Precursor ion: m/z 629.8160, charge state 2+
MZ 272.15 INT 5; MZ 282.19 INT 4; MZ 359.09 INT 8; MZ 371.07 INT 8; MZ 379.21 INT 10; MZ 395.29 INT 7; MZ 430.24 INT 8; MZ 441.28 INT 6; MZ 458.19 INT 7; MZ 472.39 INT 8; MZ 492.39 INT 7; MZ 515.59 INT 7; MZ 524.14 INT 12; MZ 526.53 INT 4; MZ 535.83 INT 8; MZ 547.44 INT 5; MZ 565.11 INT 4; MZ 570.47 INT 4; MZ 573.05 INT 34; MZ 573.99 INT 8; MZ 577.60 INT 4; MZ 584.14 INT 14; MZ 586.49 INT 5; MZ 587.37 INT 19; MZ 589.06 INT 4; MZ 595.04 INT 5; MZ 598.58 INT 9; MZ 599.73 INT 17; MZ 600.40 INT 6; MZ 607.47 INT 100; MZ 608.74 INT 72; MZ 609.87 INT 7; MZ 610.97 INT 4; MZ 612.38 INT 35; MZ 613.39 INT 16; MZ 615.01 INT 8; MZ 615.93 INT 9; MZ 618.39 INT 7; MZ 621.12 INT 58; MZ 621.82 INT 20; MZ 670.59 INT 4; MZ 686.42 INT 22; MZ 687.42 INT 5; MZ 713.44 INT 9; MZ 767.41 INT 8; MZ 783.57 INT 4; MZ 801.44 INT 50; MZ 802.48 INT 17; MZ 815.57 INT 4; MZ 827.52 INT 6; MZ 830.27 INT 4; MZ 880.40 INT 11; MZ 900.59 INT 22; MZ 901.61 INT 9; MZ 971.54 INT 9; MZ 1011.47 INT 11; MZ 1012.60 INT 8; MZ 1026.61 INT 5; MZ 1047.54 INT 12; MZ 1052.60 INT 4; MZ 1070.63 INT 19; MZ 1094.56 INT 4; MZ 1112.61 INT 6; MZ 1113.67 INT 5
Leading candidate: [+57.0215]-GPFVDGHLMTK
Probability: 60%
Observed mass: 1257.617 Da
Fragment ions:
- 621.12: parent-H2O^2+
- 801.44: y_7
- 612.38: b_6-H2O or y_5-NH3
- 573.05: y_10^2+
- 686.42: y_6
- 900.59: y_8
- 802.48: y_7 isotope
- 1047.54: y_9
- 880.40: b_8
- 1011.47: b_9
- 379.21: y_3
- 901.61: y_8 isotope
- 430.24: a_4
- 359.09: b_3
- 767.41: b_7
- 1012.60: b_9 isotope
- 458.19: b_4
- 492.39: y_4
- 1112.61: b_10
- 687.42: y_6 isotope
- 1113.67: b_10 isotope
- 1094.56: b_10-H2O

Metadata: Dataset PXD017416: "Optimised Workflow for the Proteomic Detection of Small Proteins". Derived from Bacillus subtilis subsp. subtilis str. 168. It compares small protein enrichment on small-pore solid phase material, alternative proteases to trypsin (Lys-C, Arg-C, chymotrypsin) and a proteogenomic search database, and applies the protocol to cells grown under 14 conditions. Digestion was done with trypsin. These are CID spectra. The fragment scans are low resolution (about ±0.5 m/z).